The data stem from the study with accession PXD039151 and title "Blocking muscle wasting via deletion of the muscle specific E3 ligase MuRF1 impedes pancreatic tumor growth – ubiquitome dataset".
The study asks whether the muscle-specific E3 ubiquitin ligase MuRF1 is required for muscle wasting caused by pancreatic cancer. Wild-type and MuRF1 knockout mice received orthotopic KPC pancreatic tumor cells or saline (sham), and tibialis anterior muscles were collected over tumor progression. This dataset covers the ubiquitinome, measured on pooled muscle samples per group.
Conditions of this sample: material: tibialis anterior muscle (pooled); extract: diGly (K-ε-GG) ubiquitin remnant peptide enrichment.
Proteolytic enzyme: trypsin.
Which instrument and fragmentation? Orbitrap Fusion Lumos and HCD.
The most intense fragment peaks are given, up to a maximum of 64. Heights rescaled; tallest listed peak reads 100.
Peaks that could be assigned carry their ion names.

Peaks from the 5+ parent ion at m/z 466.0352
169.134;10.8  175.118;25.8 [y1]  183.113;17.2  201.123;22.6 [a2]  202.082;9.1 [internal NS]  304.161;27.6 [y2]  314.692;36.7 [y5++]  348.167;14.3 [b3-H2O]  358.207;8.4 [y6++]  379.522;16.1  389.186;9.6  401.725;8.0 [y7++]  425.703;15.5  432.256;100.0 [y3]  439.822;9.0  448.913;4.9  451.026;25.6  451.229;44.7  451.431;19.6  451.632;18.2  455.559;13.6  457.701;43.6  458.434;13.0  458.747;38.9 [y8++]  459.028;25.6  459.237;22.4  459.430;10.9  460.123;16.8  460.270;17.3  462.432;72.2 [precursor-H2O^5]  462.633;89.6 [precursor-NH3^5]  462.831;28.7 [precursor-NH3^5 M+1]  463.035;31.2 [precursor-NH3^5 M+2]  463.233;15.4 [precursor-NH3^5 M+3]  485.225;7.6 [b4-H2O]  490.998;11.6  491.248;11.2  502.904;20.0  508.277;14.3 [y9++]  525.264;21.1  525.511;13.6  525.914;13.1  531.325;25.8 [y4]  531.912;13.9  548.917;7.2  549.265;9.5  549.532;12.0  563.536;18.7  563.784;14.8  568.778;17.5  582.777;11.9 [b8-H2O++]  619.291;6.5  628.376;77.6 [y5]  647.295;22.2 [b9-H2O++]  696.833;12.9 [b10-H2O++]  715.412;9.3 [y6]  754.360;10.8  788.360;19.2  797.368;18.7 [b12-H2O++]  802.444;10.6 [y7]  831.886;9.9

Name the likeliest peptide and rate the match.
EVHHK(gg)NWHEVNSSPVKER
How sure: 99%